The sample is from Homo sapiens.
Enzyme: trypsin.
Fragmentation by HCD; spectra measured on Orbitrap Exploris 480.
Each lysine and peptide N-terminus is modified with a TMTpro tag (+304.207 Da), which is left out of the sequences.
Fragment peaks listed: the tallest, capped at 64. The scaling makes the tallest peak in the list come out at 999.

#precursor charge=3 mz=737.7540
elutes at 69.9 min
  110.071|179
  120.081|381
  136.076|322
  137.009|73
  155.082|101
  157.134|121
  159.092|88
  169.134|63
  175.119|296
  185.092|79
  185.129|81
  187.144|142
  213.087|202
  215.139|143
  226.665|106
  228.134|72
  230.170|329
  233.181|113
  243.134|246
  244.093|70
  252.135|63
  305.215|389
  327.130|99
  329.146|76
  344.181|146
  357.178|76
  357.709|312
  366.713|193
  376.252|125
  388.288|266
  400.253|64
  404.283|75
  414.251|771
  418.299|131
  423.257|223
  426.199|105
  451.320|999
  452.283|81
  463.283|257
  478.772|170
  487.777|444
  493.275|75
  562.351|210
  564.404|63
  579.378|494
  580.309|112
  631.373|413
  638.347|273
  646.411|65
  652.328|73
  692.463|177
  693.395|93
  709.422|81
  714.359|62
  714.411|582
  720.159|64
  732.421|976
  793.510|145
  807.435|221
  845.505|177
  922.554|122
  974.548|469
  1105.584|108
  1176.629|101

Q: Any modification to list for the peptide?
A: No, none.

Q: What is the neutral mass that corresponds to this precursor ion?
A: 2210.240 Da, found by subtracting 1.00728 from the m/z and multiplying the difference by 3.

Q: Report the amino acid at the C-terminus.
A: Lysine, i.e. K.

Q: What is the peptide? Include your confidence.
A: ASPATIEMAIETLQK
ID confidence: 99%
Other candidates: none in contention

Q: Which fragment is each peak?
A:
305.215  tag ion
344.181  int(TIE)
357.178  int(SPAT)
376.252  b1
451.320  y1
463.283  b2
562.351  y2-NH3
579.378  y2
631.373  b4
692.463  y3
714.411  b5-H2O
732.421  b5
793.510  y4
845.505  b6
922.554  y5
974.548  b7
1105.584  b8
1176.629  b9

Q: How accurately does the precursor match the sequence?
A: We calculate m/z 737.7565, so the error is -3.4 ppm.

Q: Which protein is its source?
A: Transcription factor RFX3 (RFX3, P48380), residues 154 to 168.